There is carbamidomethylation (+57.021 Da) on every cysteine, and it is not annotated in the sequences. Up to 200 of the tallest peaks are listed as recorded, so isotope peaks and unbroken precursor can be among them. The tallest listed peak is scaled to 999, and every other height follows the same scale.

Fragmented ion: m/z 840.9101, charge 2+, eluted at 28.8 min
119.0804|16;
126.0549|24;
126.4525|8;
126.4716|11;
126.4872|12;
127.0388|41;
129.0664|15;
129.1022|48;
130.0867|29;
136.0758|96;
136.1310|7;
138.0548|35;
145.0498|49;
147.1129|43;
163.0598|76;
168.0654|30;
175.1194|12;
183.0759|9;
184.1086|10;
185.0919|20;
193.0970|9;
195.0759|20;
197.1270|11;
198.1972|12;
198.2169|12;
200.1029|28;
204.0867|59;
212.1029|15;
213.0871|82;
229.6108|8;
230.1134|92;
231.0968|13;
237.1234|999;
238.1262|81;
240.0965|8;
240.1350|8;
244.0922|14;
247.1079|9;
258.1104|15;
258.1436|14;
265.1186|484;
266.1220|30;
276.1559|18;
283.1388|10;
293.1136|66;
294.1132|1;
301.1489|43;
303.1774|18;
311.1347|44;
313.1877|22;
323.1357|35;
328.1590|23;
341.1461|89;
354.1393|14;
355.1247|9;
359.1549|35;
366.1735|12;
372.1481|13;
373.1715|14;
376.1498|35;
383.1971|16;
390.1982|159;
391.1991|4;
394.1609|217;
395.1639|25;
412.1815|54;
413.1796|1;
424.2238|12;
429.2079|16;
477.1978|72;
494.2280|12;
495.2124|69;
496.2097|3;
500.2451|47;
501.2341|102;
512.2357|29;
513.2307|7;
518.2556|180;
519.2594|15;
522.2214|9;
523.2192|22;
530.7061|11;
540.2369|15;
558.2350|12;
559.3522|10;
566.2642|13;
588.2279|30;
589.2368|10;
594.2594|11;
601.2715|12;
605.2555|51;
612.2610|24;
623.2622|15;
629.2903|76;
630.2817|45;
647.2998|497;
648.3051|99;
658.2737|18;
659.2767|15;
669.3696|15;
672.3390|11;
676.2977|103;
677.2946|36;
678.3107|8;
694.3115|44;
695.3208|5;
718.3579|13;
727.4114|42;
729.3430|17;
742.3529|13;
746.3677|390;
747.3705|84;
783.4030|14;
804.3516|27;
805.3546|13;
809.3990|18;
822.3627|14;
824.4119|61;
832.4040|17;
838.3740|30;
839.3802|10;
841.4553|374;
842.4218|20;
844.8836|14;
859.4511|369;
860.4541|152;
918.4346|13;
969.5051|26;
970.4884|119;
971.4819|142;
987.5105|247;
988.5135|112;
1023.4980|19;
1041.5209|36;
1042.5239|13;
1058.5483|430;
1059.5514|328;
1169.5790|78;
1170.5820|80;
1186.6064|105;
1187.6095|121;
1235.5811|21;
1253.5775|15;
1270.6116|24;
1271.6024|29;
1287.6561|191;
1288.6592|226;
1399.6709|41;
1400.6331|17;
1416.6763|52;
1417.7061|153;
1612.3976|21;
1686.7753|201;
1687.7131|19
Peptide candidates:
  TYETQAQLVEQNEK [0.99]
Modified residues: none
Molecular formula: C71H113N19O28
Theoretical neutral mass: 1679.8002 Da
Precursor mass error: +3.2 ppm
Bond coverage: 12 of 13
Taxon: Sordaria macrospora
Neutral mass: 1679.806 Da
Residues whose order the peaks leave open: T1-Y2
Peak identities:
- 129.1022: y1-H2O
- 130.0867: y1-NH3
- 136.0758: Y immonium
- 147.1129: y1
- 200.1029: internal QA
- 212.1029: internal TQ-H2O
- 213.0871: internal ET-H2O
- 230.1134: internal TQ
- 231.0968: internal ET
- 237.1234: a2
- 238.1262: a2 isotope
- 240.0965: internal EQ-H2O
- 244.0922: internal NE
- 247.1079: b2-H2O
- 258.1104: internal EQ
- 258.1436: y2-H2O
- 265.1186: b2
- 266.1220: b2 isotope
- 276.1559: y2
- 283.1388: internal TQA-H2O
- 293.1136: internal YE
- 301.1489: internal TQA
- 313.1877: internal AQL
- 328.1590: internal QAQ
- 341.1461: internal ETQ-H2O
- 359.1549: internal ETQ
- 373.1715: y3-NH3
- 376.1498: b3-H2O
- 390.1982: y3
- 391.1991: y3 isotope
- 394.1609: b3
- 395.1639: b3 isotope
- 429.2079: internal TQAQ
- 477.1978: b4-H2O
- 495.2124: b4
- 500.2451: y4-H2O
- 501.2341: y4-NH3
- 518.2556: y4
- 519.2594: y4 isotope
- 522.2214: internal YETQ
- 605.2555: b5-H2O
- 623.2622: b5
- 629.2903: y5-H2O
- 647.2998: y5
- 648.3051: y5 isotope
- 676.2977: b6-H2O
- 729.3430: y6-NH3
- 746.3677: y6
- 747.3705: y6 isotope
- 804.3516: b7-H2O
- 805.3546: b7-H2O isotope
- 822.3627: b7
- 859.4511: y7
- 860.4541: y7 isotope
- 969.5051: y8-H2O
- 970.4884: y8-NH3
- 987.5105: y8
- 988.5135: y8 isotope
- 1041.5209: y9-NH3
- 1042.5239: y9-NH3 isotope
- 1058.5483: y9
- 1059.5514: y9 isotope
- 1169.5790: y10-NH3
- 1170.5820: y10-NH3 isotope
- 1186.6064: y10
- 1187.6095: y10 isotope
- 1287.6561: y11
- 1288.6592: y11 isotope
- 1399.6709: y12-NH3

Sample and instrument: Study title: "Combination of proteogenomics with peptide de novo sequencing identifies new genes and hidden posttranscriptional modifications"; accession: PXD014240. Sample source (organism): Sordaria macrospora. Sample conditions: strain: R19027 (wild type); genotype: wild type; genome: PRJNA391581; material: mycelium; time: 7 days; medium: BMM liquid medium; method: trypsin digestion, pH 8. Digestion protease: trypsin.